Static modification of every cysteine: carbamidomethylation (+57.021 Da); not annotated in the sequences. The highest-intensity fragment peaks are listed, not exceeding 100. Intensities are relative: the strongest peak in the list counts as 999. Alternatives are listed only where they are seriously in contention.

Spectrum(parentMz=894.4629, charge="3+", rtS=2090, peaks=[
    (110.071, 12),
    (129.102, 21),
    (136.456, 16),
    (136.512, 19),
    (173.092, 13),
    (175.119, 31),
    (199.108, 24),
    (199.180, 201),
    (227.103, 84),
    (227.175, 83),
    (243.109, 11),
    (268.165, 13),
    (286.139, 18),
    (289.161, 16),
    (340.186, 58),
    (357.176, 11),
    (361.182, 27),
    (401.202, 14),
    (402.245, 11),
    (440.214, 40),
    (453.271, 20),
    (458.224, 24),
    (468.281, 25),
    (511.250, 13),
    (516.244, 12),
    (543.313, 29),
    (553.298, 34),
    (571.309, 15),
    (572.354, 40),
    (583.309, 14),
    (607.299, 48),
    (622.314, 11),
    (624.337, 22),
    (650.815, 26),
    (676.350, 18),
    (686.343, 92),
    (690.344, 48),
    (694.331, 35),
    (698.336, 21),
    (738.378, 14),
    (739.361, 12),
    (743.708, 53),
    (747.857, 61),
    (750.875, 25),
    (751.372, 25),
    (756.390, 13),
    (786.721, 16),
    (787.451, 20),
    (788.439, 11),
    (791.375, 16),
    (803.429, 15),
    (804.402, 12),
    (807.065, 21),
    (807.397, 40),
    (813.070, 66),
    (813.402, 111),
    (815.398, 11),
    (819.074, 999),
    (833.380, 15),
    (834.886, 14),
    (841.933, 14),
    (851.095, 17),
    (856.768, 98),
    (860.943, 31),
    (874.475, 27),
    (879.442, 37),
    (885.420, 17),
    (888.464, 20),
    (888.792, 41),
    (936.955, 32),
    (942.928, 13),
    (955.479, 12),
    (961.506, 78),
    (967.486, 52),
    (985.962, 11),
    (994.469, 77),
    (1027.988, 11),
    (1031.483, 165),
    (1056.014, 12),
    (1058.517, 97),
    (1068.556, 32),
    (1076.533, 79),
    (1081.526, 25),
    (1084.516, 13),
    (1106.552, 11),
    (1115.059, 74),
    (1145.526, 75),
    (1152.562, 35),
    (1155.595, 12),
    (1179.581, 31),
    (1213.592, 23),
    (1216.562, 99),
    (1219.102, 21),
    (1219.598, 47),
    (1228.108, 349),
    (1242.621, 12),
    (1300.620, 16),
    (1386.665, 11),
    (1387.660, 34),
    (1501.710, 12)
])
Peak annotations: 175.119 -> y1, 289.161 -> y2, 402.245 -> y3, 572.354 -> y5, 874.475 -> y8, 961.506 -> y9, 1076.533 -> y10, 1213.592 -> y11, 607.299 -> y11^2+, 1300.620 -> y12, 650.815 -> y12^2+, 1387.660 -> y13, 694.331 -> y13^2+, 750.875 -> y14^2+, 815.398 -> y15^2+, 879.442 -> y16^2+, 936.955 -> y17^2+, 994.469 -> y18^2+, 1058.517 -> y19^2+, 1115.059 -> y20^2+, 1179.581 -> y21^2+, 786.721 -> y21^3+, 1228.108 -> y22^2+, 819.074 -> y22^3+, 856.768 -> y23^3+, 227.175 -> b2, 453.271 -> b4, 803.429 -> b14^2+, 860.943 -> b15^2+, 985.962 -> y18-17^2+, 1106.552 -> y20-17^2+, 1219.102 -> y22-18^2+, 1219.598 -> y22-17^2+, 199.180 -> a2, 888.464 -> p-18^3+, 888.792 -> p-17^3+, 340.186 -> int. LPE, 468.281 -> int. PELK, 583.309 -> int. PELKD, 698.336 -> int. PELKDD, 110.071 -> imm. H, 751.372 -> y14^2+ isotope
Suggested sequence: ILPELKDDKEISSHDSSTNGLINR 99%
Share of listed intensity explained: 63%
Precursor neutral mass: 2680.367 Da

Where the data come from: Digestion enzyme: trypsin. The fragmentation method was HCD, and the measurements were made on Orbitrap Exploris 480.